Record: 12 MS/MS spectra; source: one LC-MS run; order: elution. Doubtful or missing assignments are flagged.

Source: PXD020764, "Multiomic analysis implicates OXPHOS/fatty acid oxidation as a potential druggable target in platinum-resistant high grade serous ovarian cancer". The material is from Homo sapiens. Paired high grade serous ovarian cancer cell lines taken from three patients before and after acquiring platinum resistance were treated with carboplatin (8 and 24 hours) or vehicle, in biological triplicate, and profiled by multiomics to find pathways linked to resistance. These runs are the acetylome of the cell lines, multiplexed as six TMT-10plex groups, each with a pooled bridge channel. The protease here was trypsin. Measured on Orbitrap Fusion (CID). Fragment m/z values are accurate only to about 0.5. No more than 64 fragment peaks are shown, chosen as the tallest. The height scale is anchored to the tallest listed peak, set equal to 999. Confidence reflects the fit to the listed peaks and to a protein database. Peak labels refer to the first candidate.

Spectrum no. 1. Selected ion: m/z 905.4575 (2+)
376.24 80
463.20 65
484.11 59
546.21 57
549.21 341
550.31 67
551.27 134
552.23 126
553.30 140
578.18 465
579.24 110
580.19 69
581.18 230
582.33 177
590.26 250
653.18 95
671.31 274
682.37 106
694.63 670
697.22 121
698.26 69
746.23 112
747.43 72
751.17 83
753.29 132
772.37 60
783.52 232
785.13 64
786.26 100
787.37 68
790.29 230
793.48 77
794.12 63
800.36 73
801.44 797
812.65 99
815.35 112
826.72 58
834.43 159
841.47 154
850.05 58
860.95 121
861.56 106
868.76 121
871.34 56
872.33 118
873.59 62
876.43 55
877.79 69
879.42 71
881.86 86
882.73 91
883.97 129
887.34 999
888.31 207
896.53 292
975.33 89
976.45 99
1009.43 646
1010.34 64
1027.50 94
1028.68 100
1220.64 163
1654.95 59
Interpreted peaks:
mz,ion
376.24,y1 +K[TMT6plex]
546.21,y2 +K[Acetyl]
801.44,y5 +PAS
1220.64,y9
590.26,b4
1009.43,b8
783.52,y5-H2O
876.43,b7-H2O
896.53,p-H2O++
1010.34,b8 M+1
Proposed peptide: [TMT6plex]-SASDSGC[Carbamidomethyl]DPASK[Acetyl]K[TMT6plex] (prob. 0.90)
Cleavages seen: 4 of 12
Residues whose order the peaks leave open: S1-D4, S5-D8, P9-S11

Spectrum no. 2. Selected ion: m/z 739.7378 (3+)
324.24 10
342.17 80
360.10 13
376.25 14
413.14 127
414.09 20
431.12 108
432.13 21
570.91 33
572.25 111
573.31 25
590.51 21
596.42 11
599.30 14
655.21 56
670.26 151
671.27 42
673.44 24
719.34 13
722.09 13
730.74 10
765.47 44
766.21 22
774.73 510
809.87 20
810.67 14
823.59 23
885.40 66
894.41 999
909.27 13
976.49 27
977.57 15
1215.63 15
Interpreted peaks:
mz,ion
376.25,y1 +K[TMT6plex]
572.25,y3 +PV
673.44,y4 +T
570.91,y8++
774.73,y13++
809.87,y14++ +A
894.41,y16++ +PA
360.10,b3 +[Acetyl]-SET
431.12,b4 +A
670.26,b7 +PAA
823.59,b17++
765.47,y13-H2O++
342.17,b3-H2O
413.14,b4-H2O
414.09,b4-H2O M+1
432.13,b4 M+1
573.31,y3 M+1
671.27,b7 M+1
Proposed peptide: [Acetyl]-SETAPAAPAAPAPAEK[Acetyl]TPVK[TMT6plex] (prob. 0.90)
Cleavages seen: 8 of 19
Residues whose order the peaks leave open: S1-T3, P5-A6, P8-A12, P13-K16, P18-V19

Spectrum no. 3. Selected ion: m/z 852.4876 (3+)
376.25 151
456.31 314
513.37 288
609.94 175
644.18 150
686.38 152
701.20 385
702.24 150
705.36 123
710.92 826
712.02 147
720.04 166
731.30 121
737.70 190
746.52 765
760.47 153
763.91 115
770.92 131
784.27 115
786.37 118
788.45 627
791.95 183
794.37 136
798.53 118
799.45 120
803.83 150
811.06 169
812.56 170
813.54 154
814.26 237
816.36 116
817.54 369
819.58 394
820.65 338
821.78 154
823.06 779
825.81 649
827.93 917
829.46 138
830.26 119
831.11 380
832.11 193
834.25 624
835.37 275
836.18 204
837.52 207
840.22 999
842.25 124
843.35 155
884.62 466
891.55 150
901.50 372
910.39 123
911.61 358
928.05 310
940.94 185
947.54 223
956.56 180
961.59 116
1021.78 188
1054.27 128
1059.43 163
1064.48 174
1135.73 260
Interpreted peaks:
mz,ion
513.37,y4
788.45,y7 +SGM
901.50,y8 +L
1064.48,y9 +Y
1135.73,y10 +A
823.06,y15++
911.61,b4
456.31,b4++
609.94,b7++ +PPL
710.92,b9++ +SD
746.52,b10++ +A
827.93,b11++ +Y
884.62,b12++ +L
928.05,b13++ +S
956.56,b14++ +G
947.54,b14-H2O++
Proposed peptide: [TMT6plex]-VK[TMT6plex]PQPPLSDAYLSGMPAK[Acetyl]R (prob. 0.99)
Cleavages seen: 9 of 18
Residues whose order the peaks leave open: V1-Q4, P5-L7, S8-D9, P16-R19

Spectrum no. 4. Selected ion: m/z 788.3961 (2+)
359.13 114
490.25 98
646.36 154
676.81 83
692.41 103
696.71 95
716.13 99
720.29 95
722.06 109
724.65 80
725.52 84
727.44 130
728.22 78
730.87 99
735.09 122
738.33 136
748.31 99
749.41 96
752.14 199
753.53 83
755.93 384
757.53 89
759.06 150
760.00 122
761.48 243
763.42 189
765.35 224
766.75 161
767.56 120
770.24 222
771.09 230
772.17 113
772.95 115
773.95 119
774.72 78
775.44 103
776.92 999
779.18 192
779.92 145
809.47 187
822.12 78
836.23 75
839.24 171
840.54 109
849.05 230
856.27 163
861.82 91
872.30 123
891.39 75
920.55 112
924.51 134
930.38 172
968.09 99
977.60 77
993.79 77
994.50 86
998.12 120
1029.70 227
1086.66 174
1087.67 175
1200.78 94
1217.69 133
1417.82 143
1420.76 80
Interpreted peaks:
mz,ion
930.38,y7
1029.70,y8 +V
1086.66,y9 +G
1217.69,y10 +M
490.25,b2 +[TMT6plex]-EM
646.36,b4 +GV
924.51,b6 +FM
1087.67,b7 +Y
1200.78,b8 +I
775.44,b5-H2O
359.13,b1 or y3-NH3
Proposed peptide: [TMT6plex]-EMGVFMYISNR (prob. 0.99)
Cleavages seen: 7 of 10
Residues whose order the peaks leave open: F5-M6, S9-R11

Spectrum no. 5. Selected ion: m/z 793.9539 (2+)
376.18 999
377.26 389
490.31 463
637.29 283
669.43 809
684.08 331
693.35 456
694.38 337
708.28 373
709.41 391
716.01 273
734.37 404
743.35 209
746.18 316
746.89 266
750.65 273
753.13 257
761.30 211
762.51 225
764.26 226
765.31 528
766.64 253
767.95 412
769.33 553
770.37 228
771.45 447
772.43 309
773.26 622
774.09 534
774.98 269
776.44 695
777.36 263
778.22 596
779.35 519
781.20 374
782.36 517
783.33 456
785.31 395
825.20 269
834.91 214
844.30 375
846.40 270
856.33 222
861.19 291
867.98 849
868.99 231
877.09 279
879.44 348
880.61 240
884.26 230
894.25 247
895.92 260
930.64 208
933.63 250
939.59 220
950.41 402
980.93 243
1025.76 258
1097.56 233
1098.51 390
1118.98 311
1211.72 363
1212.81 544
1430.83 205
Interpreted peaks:
mz,ion
376.18,y1 +K[TMT6plex]
693.35,y4 +MAD
879.44,y6 +SV
950.41,y7 +A
1097.56,y8 +F
490.31,b2 +[TMT6plex]-FL
637.29,b3 +F
708.28,b4 +A
1211.72,b9
785.31,p-H2O++
880.61,y6 M+1
Proposed peptide: [TMT6plex]-FLFASVMADK[TMT6plex] (prob. 0.99)
Cleavages seen: 5 of 9
Residues whose order the peaks leave open: F1-L2, S5-V6, M7-D9

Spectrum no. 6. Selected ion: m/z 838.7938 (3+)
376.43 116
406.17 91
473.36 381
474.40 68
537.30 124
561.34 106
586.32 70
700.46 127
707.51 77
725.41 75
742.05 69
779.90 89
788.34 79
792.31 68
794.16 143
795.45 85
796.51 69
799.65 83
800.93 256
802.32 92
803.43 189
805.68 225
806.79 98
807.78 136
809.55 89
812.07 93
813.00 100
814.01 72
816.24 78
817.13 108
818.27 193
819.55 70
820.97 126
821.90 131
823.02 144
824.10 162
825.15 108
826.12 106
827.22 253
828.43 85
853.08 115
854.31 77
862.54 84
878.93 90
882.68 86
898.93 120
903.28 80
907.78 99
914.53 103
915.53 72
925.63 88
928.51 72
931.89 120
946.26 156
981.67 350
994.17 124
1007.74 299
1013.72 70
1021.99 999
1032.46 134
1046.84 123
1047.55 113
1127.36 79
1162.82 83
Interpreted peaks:
mz,ion
376.43,y1 +K[TMT6plex]
473.36,y2 +P
586.32,y3 +L
700.46,y4 +N
799.65,y5 +V
914.53,y6 +D
1013.72,y7 +V
742.05,y12++
827.22,y13++ +K[Acetyl]
561.34,b3 +[TMT6plex]-ISM
862.54,b6 +PGF
1032.46,b7 +K[Acetyl]
800.93,b13++
1021.99,b17++
474.40,y2 M+1
915.53,y6 M+1
Proposed peptide: [TMT6plex]-ISMPGFK[Acetyl]GEGPEVDVNLPK[TMT6plex] (prob. 0.99)
Cleavages seen: 10 of 18
Residues whose order the peaks leave open: I1-M3, P4-F6, G8-E12

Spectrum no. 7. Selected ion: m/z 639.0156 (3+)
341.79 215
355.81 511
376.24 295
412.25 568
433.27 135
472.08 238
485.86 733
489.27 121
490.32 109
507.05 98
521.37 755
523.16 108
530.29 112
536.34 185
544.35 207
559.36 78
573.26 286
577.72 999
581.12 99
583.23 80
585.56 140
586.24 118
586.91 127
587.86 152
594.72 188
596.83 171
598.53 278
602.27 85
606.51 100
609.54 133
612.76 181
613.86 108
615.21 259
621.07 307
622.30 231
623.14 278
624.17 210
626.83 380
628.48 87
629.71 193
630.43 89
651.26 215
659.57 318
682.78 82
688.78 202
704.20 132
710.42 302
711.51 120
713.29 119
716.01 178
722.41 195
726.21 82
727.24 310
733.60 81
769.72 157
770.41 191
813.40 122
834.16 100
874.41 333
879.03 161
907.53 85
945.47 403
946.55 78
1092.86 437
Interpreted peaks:
mz,ion
727.24,y5
874.41,y6 +F
945.47,y7 +A
722.41,y11++
573.26,b3 +[TMT6plex]-IET
710.42,b4 +H
355.81,b4++
412.25,b5++ +L
485.86,b6++ +F
521.37,b7++ +A
659.57,b9++ +FE
716.01,b10++ +I
711.51,b4 M+1
946.55,y7 M+1
Proposed peptide: [TMT6plex]-IETHLFAFEIYFR (prob. 0.99)
Cleavages seen: 9 of 12
Residues whose order the peaks leave open: I1-E2, Y11-R13

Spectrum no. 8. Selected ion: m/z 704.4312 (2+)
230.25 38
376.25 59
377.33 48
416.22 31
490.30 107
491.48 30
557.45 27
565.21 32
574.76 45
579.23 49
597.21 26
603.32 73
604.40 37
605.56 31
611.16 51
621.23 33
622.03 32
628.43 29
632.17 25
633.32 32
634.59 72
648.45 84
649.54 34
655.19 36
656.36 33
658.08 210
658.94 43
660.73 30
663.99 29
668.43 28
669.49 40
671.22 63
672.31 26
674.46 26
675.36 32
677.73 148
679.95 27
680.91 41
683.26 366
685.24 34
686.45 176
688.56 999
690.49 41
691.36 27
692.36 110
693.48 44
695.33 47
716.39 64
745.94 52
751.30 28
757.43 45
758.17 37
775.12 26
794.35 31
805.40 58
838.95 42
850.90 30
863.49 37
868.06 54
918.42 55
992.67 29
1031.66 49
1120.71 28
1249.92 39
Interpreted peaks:
mz,ion
416.22,y3 +QIR
692.36,y5 +FE
805.40,y6 +I
918.42,y7 +I
1031.66,y8 +I
490.30,b2 +[TMT6plex]-FI
603.32,b3 +I
716.39,b4 +I
863.49,b5 +F
992.67,b6 +E
1120.71,b7 +Q
674.46,y5-H2O
675.36,y5-NH3
688.56,a4
491.48,b2 M+1
604.40,b3 M+1
693.48,y5 M+1
Proposed peptide: [TMT6plex]-FIIIFEQIR (prob. 0.90)
Cleavages seen: 7 of 8
Residues whose order the peaks leave open: I8-R9

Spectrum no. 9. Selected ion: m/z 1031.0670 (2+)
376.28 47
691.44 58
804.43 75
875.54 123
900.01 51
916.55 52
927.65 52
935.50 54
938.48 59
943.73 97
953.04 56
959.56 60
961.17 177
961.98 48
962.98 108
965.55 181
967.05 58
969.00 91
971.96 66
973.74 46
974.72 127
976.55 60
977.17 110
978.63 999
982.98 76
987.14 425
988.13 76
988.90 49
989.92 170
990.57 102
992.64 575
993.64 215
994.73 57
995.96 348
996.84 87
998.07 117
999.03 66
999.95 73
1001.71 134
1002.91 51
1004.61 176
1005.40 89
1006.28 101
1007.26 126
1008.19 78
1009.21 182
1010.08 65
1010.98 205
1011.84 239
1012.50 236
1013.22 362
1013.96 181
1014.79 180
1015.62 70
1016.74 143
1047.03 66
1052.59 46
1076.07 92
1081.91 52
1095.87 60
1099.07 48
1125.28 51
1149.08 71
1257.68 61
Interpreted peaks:
mz,ion
376.28,y1 +K[TMT6plex]
1257.68,y8
691.44,b4
804.43,b5 +L
1006.28,b7 +AM
875.54,b6 or y5-NH3
Proposed peptide: [TMT6plex]-DQFALAMYFIQQK[TMT6plex] (prob. 0.65)

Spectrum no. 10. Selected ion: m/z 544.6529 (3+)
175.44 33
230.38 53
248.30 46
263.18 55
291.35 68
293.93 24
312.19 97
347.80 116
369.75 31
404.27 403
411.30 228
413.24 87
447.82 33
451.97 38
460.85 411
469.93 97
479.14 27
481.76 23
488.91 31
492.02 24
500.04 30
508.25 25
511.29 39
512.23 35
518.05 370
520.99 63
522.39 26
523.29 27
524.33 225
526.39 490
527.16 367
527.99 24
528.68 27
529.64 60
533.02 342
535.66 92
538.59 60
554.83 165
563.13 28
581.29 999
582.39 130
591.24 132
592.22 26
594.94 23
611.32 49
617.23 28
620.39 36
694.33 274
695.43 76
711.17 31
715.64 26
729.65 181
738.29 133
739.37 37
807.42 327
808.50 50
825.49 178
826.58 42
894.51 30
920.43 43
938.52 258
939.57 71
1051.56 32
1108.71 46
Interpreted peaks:
mz,ion
312.19,y2 +HR
411.30,y3 +V
524.33,y4 +L
581.29,y5 +G
694.33,y6 +L
347.80,y6++
807.42,y7 +L
404.27,y7++
894.51,y8 +S
447.82,y8++
591.24,b3 +[TMT6plex]-DFV
738.29,b4 +F
825.49,b5 +S
413.24,b5++
938.52,b6 +L
469.93,b6++
1051.56,b7 +L
526.39,b7++
1108.71,b8 +G
554.83,b8++
611.32,b9++ +L
729.65,b11++ +VH
460.85,b6-H2O++
582.39,y5 M+1
592.22,b3 M+1
695.43,y6 M+1
739.37,b4 M+1
808.50,y7 M+1
826.58,b5 M+1
939.57,b6 M+1
Proposed peptide: [TMT6plex]-DFVFSLLGLVHR (prob. 0.99)
Cleavages seen: 9 of 11
Residues whose order the peaks leave open: D1-V3

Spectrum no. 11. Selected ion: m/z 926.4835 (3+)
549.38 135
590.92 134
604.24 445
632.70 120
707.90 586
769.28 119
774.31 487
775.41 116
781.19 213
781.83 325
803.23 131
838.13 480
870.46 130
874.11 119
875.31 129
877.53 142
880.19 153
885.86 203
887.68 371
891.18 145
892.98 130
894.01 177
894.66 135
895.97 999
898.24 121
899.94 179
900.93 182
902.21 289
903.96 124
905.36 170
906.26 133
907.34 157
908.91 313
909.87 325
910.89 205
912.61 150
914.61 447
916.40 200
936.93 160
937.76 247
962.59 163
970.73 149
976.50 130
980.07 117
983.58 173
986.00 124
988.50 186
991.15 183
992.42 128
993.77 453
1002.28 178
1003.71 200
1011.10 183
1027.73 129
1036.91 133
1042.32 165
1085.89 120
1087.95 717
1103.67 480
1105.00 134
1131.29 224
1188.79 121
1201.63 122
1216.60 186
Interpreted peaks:
mz,ion
604.24,y5
774.31,y6 +K[Acetyl]
988.50,y8 +TI
1103.67,y9 +D
1216.60,y10 +L
870.46,b5
983.58,b6 +L
549.38,b7++ +N
707.90,b10++ +TTD
781.83,b11++ +F
838.13,b12++ +L
1087.95,b16++
1131.29,b17++ +S
775.41,y6 M+1
Proposed peptide: [TMT6plex]-LNEHFLNTTDFLDTIK[Acetyl]SNLDR (prob. 0.99)
Cleavages seen: 10 of 20
Residues whose order the peaks leave open: L1-F5, T8-D10, T14-I15, N18-R21

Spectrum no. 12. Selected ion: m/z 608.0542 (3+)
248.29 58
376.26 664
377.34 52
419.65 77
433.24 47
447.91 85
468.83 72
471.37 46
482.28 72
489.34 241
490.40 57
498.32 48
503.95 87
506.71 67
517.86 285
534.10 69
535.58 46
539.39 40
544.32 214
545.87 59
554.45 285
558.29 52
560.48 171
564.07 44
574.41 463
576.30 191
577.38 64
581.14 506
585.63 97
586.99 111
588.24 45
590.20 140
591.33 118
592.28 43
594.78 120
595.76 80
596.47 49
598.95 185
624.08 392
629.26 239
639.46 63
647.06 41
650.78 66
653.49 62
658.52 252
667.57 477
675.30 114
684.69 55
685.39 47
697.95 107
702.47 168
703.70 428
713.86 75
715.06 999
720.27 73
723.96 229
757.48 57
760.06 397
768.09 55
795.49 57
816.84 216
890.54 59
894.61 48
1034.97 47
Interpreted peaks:
mz,ion
376.26,y1 +K[TMT6plex]
489.34,y2 +L
576.30,y3 +S
675.30,y4 +V
482.28,b7++
517.86,b8++ +A
574.41,b9++ +I
624.08,b10++ +V
667.57,b11++ +S
723.96,b12++ +L
558.29,y3-H2O
715.06,b12-H2O++
377.34,y1 M+1
Proposed peptide: [TMT6plex]-LFSSSLVAIVSLK[TMT6plex] (prob. 0.90)
Cleavages seen: 6 of 12
Residues whose order the peaks leave open: L1-V7